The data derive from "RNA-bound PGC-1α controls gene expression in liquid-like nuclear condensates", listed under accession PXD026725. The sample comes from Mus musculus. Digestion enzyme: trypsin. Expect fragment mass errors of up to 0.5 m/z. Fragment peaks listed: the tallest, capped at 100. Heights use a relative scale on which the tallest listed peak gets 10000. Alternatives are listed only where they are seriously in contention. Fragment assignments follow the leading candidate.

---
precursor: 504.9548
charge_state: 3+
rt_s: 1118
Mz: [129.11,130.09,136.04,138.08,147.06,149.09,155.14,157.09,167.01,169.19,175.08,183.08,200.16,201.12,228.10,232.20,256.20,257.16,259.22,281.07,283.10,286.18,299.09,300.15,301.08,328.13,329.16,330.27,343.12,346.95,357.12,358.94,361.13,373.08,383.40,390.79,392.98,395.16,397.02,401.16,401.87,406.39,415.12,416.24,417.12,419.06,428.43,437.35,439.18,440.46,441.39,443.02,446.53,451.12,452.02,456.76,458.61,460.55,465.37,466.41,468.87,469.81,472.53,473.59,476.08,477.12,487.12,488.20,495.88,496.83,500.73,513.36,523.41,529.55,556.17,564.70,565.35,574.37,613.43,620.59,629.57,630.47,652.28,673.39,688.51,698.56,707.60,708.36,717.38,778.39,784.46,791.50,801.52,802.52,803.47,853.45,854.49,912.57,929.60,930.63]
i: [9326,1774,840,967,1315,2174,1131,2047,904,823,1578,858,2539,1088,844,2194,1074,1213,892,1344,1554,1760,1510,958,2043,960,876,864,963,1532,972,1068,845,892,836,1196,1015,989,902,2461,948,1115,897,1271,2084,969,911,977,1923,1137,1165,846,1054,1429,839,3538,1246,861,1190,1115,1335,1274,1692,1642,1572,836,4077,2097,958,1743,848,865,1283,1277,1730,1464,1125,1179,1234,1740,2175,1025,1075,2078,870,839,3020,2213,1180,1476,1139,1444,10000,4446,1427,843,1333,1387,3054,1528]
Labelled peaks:
ion	m/z
y1 +R	175.08
y7	784.46
y7 2+	392.98
b4	513.36
b11 2+	620.59
b4 2+ or y2-NH3	257.16
b3 or y6 2+	357.12
Shortlist:
- LQDRSEALVQVVR: 0.60
Neutral mass: 1511.843 Da